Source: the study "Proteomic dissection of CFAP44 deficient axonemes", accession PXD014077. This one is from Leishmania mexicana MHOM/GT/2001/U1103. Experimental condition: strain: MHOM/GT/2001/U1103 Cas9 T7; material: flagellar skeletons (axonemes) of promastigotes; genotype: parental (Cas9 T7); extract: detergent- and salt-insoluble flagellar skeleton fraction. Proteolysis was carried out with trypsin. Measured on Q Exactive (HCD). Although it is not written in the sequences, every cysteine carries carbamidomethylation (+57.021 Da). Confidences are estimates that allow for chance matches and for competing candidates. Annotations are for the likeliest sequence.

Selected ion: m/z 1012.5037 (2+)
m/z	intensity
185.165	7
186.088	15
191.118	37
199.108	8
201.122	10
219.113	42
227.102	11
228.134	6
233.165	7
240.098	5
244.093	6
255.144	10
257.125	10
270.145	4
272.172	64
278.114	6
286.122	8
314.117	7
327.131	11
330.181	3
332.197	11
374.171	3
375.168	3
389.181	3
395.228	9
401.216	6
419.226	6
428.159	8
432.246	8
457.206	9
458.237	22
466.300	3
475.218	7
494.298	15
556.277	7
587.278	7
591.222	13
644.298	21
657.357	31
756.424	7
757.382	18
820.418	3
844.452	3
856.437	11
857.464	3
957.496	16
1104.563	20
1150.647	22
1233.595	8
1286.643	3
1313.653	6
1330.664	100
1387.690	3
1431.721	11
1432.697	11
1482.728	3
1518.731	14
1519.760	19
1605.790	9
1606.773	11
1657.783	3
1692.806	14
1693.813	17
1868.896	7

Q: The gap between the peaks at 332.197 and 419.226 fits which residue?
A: Peak-to-peak difference 87.029; matches serine (S), residue mass 87.032.

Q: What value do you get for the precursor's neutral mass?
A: Mass (neutral) 2022.993 Da, computed as (m/z − 1.00728) × 2.

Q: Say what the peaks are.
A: 272.172 y2+ +PR, 401.216 y3+ +E, 458.237 y4+ +G, 587.278 y5+ +E, 644.298 y6+ +G, 757.382 y7+ +L, 856.437 y8+ +V, 957.496 y9+ +T, 1104.563 y10+ +F, 1233.595 y11+ +E, 1330.664 y12+ +P, 1431.721 y13+ +T, 1518.731 y14+ +S, 1605.790 y15+ +S, 1692.806 y16+ +S, 219.113 b2+ +AF, 332.197 b3+ +I, 419.226 b4+ +S, 255.144 y2-NH3+, 1313.653 y12-NH3+, 191.118 a2+, 199.108 TP internal, 201.122 IS internal, 227.102 PE internal, 244.093 GEG internal, 374.171 PEF internal, 475.218 TPEF internal, 1693.813 y16+ iso1

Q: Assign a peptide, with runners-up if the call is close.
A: AFISSSTPEFTVLGEGEPR
Confidence: almost certain

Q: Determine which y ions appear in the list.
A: y2, y3, y4, y5, y6, y7, y8, y9, y10, y11, y12, y13, y14, y15 and y16.

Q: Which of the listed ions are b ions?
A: b2, b3 and b4.

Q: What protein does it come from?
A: TOG domain-containing protein (LMXM_18_0820, E9ARL9), residues 2280 to 2298.